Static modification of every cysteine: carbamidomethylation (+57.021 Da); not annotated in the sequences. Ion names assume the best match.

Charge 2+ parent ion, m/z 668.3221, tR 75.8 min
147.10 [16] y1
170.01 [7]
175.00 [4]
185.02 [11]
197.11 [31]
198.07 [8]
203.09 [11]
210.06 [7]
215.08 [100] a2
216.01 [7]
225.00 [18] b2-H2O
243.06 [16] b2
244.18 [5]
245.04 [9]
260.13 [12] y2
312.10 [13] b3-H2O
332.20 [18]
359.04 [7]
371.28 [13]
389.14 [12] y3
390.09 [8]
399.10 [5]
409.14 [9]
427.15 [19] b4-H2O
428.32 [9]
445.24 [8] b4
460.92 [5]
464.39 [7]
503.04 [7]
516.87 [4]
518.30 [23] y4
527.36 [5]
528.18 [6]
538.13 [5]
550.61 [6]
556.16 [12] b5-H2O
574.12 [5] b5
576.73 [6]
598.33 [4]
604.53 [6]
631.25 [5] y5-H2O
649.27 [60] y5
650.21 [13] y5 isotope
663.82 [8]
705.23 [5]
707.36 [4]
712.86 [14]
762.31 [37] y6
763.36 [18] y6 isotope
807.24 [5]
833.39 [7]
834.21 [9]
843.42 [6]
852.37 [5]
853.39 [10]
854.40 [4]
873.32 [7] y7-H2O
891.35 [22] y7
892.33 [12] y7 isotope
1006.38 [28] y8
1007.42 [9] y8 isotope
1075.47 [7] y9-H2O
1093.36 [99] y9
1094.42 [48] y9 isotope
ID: EISDELMEEIK
Chance of being right: 99%
Mods: none
Molecular formula: C56H94N12O23S
Monoisotopic mass: 1334.6275 Da
Mass error: +1.6 ppm
Explained intensity: 67%
Protein match: Pyruvate, phosphate dikinase (ppdK, D6GPQ7)
Location: 56-66
Organism: Filifactor alocis
Measured neutral mass: 1334.630 Da

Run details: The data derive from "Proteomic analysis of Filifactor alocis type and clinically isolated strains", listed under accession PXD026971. Sample source (organism): Filifactor alocis. Conditions of this sample: material: cells; medium: fastidious anaerobe agar; time: 3 days; extract: tryptic digest (PreOmics iST). Peptides were generated by digestion with trypsin. The instrument in this experiment was Orbitrap Fusion; ions were fragmented by HCD. Fragment tolerance: 0.5 m/z.